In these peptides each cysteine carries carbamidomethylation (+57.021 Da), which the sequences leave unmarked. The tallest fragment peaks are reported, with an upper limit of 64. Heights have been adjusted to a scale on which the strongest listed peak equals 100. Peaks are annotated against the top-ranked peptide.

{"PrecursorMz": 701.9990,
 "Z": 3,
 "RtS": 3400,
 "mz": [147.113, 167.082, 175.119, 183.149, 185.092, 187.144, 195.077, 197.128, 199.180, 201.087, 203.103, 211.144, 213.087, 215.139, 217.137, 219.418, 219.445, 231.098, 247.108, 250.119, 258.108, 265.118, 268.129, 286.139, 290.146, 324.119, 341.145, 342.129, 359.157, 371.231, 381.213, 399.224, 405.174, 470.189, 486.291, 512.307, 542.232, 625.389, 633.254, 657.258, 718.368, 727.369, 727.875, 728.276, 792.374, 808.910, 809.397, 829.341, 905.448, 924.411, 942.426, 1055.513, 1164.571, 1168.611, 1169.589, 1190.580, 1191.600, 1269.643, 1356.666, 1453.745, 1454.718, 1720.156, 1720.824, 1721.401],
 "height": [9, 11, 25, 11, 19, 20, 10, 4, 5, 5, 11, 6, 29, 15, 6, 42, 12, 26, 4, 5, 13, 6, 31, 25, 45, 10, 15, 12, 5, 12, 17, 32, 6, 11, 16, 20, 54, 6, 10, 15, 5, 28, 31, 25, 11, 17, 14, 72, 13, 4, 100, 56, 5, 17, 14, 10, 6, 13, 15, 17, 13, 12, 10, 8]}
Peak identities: 175.12 = y1 +R, 290.15 = y2 +D, 405.17 = y3 +D, 542.23 = y4 +H, 657.26 = y5 +D, 829.34 = y7 +TA, 942.43 = y8 +L, 1055.51 = y9 +I, 1168.61 = y10 +L, 1269.64 = y11 +T, 1356.67 = y12 +S, 1453.75 = y13 +P, 727.37 = y13++, 808.91 = y14++ +Y, 258.11 = b3 +GAE, 359.16 = b4 +T, 924.41 = y8-H2O, 718.37 = y13-H2O++, 341.15 = b4-H2O, 470.19 = b5-H2O, 633.25 = b6-H2O, 167.08 = int. PS-H2O, 185.09 = int. PS, 187.14 = int. TL-CO, 197.13 = int. TL-H2O, 201.09 = int. AE, 203.10 = int. ET-CO, 213.09 = int. ET-H2O, 215.14 = int. TL, 231.10 = int. ET, 268.13 = int. PST-H2O, 286.14 = int. PST, 399.22 = int. PSTL, 512.31 = int. PSTLI, 625.39 = int. PSTLIL, 727.88 = y13++ isotope
Assignment: GAETEYPSTLILTADHDDR
Confidence in the match: 99%
Lower-ranked matches: nothing close
Modified residues: none | Backbone bonds with an ion: 15 of 18 | Source protein: Prolyl endopeptidase (Dmel\CG5355, Q9VKW5) | Protein positions: 670-688 | Species: Drosophila melanogaster | Measured neutral mass: 2102.975 Da | Residues whose order the peaks leave open: G1-E3, T13-A14

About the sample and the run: The sample derives from Drosophila melanogaster. Experimental condition: material: flight muscle. The enzyme used for digestion was trypsin. Fragmentation was carried out by HCD, with Q Exactive HF as the instrument.